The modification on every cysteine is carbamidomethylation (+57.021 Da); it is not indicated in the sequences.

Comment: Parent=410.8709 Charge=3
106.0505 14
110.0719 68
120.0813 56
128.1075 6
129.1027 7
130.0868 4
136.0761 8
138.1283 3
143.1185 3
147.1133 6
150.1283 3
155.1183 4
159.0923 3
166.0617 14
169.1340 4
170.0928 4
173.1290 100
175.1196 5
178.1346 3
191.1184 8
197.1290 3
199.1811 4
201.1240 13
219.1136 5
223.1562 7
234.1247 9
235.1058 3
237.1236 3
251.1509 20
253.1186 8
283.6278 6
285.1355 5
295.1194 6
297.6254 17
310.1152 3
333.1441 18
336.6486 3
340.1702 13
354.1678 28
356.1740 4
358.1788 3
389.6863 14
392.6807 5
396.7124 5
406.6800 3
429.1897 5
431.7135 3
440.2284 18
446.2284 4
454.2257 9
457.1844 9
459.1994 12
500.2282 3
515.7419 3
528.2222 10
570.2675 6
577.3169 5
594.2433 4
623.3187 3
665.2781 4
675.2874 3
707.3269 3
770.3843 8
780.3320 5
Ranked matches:
- SLLHGDFHAFS	99%
Modifications: none; Formula: C57H79N15O16; Monoisotopic mass: 1229.5829 Da; Mass error: +6.4 ppm; Bond coverage: 8 of 10; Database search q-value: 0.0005; Protein's organism: Homo sapiens; Observed mass: 1229.591 Da; Specificity: one end was not made by the enzyme
Fragment annotation:
a2	173.1290
imm H	110.0719
imm F	120.0813
LH internal	251.1509
y1	106.0505
b2	201.1240
y8 2+	459.1994
HGDF internal	457.1844
b8 2+	454.2257
y2	253.1186
b7	770.3843
AF-CO internal	191.1184
LH-CO internal	223.1562
AF internal	219.1136
FH internal	285.1355
y7	780.3320
FHA internal	356.1740
y9 2+	515.7419
HGD internal	310.1152
b6	623.3187
y2-H2O	235.1058

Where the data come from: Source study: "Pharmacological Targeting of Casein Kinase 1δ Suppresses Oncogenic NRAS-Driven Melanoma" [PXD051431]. The sample under study is from Homo sapiens. Sample conditions: strain: SK-MEL-103; material: cells; treatment: bait: FLAG-S-NRAS Q61R; extract: tandem affinity purification (anti-FLAG then S-protein). Proteins were proteolysed with trypsin. Instrument used: Q Exactive. Fragmentation used: HCD.